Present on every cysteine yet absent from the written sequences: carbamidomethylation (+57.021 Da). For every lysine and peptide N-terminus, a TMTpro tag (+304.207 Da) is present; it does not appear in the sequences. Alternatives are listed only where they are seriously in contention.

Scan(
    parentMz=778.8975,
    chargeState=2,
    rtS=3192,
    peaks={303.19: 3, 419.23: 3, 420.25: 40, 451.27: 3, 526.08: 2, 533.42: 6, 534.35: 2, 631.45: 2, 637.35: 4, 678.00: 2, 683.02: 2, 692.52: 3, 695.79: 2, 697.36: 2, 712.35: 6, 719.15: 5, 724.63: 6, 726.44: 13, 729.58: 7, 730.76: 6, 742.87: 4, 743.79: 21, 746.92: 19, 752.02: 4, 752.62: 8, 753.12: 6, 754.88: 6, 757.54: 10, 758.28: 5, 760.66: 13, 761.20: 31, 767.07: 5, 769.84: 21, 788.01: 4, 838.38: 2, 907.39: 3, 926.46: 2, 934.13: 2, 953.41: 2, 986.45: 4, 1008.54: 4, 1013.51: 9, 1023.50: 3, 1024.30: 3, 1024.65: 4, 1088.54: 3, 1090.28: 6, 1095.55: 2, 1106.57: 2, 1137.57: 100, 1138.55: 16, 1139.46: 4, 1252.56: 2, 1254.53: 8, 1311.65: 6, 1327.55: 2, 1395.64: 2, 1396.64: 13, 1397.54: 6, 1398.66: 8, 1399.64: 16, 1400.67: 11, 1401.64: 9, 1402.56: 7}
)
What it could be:
  DPSAYGLSSEAR (0.99)
Elemental formula: C60[13C]7H106N16[15N]2O24; Precursor error: +0.1 ppm; Share of listed intensity explained: 36%; Backbone bonds with an ion: 6 of 11; Observed mass: 1555.780 Da
What each peak is: 953.41 = y(9), 1137.57 = y(11), 420.25 = b(1), 838.38 = b(5), 1008.54 = b(7), 1095.55 = b(8), 1311.65 = b(10), 1023.50 = y(10)-NH3, 769.84 = prec-H2O 2+, 1138.55 = y(11) M+1

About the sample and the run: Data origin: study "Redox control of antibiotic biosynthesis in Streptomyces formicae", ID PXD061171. organism=Streptomyces formicae. The sample: material: whole-cell biomass; medium: SFM agar; time: 5 days growth. The protease used was trypsin. Instrument and fragmentation method: Orbitrap Eclipse, CID. Low-resolution MS/MS; allow 0.5 m/z on fragment masses.